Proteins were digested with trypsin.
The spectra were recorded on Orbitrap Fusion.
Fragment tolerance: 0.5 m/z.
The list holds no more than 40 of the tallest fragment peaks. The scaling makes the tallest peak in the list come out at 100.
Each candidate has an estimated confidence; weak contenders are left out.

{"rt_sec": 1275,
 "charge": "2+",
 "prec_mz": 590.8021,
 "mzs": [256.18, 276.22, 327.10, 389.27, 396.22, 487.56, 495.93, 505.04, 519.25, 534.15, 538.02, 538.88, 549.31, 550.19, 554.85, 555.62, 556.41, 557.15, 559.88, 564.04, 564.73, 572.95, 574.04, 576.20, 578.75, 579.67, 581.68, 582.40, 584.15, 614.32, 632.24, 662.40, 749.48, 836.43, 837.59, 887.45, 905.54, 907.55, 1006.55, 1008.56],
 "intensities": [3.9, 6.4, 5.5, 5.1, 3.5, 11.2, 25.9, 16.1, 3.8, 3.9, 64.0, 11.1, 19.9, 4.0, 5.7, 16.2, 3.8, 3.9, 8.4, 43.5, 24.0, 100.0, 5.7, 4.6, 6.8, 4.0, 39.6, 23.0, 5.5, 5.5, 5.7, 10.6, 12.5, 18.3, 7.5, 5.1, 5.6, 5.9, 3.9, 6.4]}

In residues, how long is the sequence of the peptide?
11 residues.

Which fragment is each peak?
276.22 -> y2 +TR, 389.27 -> y3 +I, 549.31 -> y4 +C(+57.02), 662.40 -> y5 +I, 749.48 -> y6 +S, 836.43 -> y7 +S, 907.55 -> y8 +A, 1008.56 -> y9 +T, 505.04 -> y9++, 555.62 -> y10++ +T, 519.25 -> b6, 632.24 -> b7 +I, 905.54 -> b9 +C(+57.02)I, 1006.55 -> b10 +T, 495.93 -> y9-H2O++, 256.18 -> b3-H2O, 327.10 -> b4-H2O, 614.32 -> b7-H2O, 887.45 -> b9-H2O, 581.68 -> precursor-H2O++, 550.19 -> y4 isotope, 837.59 -> y7 isotope

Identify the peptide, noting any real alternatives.
ATTASSIC(+57.02)ITR
Estimated confidence: 0.99
Lower-ranked matches: none found

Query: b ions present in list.
b6, b7, b9 and b10.